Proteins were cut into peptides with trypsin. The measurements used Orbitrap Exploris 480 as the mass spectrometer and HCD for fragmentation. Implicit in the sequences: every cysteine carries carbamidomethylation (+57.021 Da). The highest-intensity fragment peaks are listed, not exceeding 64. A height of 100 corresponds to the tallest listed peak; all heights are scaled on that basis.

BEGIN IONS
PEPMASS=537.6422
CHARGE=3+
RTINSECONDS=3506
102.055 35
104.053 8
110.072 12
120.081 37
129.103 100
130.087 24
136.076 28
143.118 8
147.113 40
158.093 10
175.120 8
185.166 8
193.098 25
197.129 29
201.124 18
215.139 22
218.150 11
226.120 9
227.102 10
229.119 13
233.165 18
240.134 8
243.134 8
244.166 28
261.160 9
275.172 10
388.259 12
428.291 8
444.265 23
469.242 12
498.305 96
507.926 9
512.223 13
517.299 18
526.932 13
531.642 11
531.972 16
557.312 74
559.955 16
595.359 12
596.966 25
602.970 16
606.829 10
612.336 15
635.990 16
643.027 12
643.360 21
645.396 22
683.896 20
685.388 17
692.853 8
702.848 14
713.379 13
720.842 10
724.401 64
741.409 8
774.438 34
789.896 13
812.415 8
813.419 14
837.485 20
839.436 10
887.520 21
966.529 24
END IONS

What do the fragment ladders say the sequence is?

With m/z 537.6422 and charge 3+, the precursor has a neutral mass of 1609.905 Da.

Start at 19.018 (water plus a proton) and follow the y series from the C-terminus:
y1 147.113: +128.095 = K
y2 218.150: +71.037 = A
y3 275.172: +57.022 = G
y4 388.259: +113.087 = L/I
y5 517.299: +129.040 = E
y6 645.396: +128.097 = K
y7 774.438: +129.042 = E
y8 887.520: +113.082 = L/I
Difference between MH+ and the last y ion: 723.39 = a gap (residues unknown)

The b-ion series, read from the N-terminus, with a start of 1.007 (one proton):
b ion 498.305: +497.298 = a gap (residues unknown)
b ion 595.359: +97.054 = P
b ion 724.401: +129.042 = E
b ion 837.485: +113.084 = L/I
b ion 966.529: +129.044 = E

What the steps support is [497.298 Da]PELEKELGAK; they leave the rest open. Each L may be isoleucine.

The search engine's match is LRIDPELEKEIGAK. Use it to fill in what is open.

497.298 Da is LRID, whose residues add up to 497.296.
Calculated mass 1609.904 Da; observed 1609.905 Da.

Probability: 0.99
Peak labels: y1-H2O 129.103, b4 498.305, y10++ 557.312, b6 724.401, y1 147.113, imm. E 102.055, y7 774.438, y1-NH3 130.087, b8 966.529, y8++ 444.265, y6 645.396, int(EL-CO) 215.139, y8 887.520, b7 837.485, y5 517.299, y2-NH3 201.124, prec-NH3+++ 531.972, b10++ 612.336, int(ID) 229.119, y4 388.259, b5 595.359, prec-H2O+++ 531.642, y2 218.150, y3 275.172, int(PE) 227.102, int(EL) 243.134